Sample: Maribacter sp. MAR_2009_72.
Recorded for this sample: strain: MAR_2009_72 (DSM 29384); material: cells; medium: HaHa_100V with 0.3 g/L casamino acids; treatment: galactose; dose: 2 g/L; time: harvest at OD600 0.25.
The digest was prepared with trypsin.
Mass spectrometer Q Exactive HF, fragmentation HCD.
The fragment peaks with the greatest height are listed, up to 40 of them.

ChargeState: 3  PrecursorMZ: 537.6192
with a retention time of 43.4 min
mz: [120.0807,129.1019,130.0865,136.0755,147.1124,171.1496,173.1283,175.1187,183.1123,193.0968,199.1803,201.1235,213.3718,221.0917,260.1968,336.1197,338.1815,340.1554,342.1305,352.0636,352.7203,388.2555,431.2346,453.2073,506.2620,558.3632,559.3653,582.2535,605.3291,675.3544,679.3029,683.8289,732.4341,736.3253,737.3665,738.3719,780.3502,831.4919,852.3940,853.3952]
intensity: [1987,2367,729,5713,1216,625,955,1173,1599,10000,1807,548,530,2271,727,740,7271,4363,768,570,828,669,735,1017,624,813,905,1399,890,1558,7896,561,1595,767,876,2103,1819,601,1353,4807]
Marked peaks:
- y1 +R, 175.1187
- y2 +Y, 338.1815
- y3 +D, 453.2073
- y4 +E, 582.2535
- y5 +P, 679.3029
- y5(2+), 340.1554
- y6 +T, 780.3502
- b6, 732.4341
- b7 +V, 831.4919
- y11-H2O(2+), 683.8289
- a2, 199.1803
- VT-CO internal, 173.1283
- VT-H2O internal, 183.1123
- VT internal, 201.1235
- PED internal, 342.1305
- KETF internal, 506.2620
- imm F, 120.0807
- imm Y, 136.0755
Best candidate: LIKETFVTPEDYR (near certain)
Mods: none; Precursor mass error: +0.4 ppm; Bonds covered: 7 of 12; Order not fixed by the main ion series: L1-F6